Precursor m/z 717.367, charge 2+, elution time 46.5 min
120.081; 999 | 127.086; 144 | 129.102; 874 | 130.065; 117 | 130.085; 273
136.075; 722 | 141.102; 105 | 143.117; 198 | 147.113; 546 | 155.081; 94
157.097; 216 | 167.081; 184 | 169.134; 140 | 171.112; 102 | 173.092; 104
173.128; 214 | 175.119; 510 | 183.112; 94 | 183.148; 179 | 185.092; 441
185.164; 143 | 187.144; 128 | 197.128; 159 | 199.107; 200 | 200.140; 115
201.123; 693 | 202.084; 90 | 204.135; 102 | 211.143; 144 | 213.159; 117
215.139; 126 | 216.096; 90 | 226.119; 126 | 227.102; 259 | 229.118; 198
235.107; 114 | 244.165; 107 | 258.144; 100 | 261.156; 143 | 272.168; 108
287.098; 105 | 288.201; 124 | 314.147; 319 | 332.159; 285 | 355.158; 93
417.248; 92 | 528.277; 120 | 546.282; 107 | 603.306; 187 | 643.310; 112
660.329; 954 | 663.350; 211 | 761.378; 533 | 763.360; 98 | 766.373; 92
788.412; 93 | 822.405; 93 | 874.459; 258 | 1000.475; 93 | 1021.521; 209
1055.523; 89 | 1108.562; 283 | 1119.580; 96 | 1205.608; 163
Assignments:
120.081	Imm-F
129.102	y1-H2O+
130.085	y1-NH3+
147.113	y1+
157.097	int PS-CO
167.081	int PS-H2O
171.112	int TP-CO
183.148	int LP-CO
185.092	int PS
187.144	int LT-CO
197.128	int LT-H2O
199.107	int TP
201.123	a2+
211.143	int LP
215.139	int LT
216.096	int NT
229.118	b2+
235.107	int SF
261.156	y2+
314.147	int PSF-H2O
332.159	int PSF
603.306	y11++
643.310	y6-NH3+
660.329	y6+
761.378	y7+
874.459	y8+
1021.521	y9+
1108.562	y10+
1205.608	y11+
Candidate: DLPSFLTPSNTNK
How sure: 0.99
Not ruled out: nothing close
Elemental formula: C63H100N16O22
Matched intensity: 64%
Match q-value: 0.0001
Observed mass: 1432.719 Da
Order not shown by the fragments: D1-L2, P8-T11

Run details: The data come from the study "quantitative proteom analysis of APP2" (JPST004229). The sample was obtained from Arabidopsis thaliana. The study examines how Rubisco large subunit (RbcL) in Arabidopsis is processed at its N-terminus by chloroplast aminopeptidases (MetAP1C, AMPP2) and the acetyltransferase GNAT7. It asks how disrupting this pathway affects Rubisco assembly, stimulation and stability. This dataset is a quantitative proteome analysis related to AMPP2. Digestion: trypsin. Acquisition details: instrument Orbitrap Exploris 480, fragmentation HCD.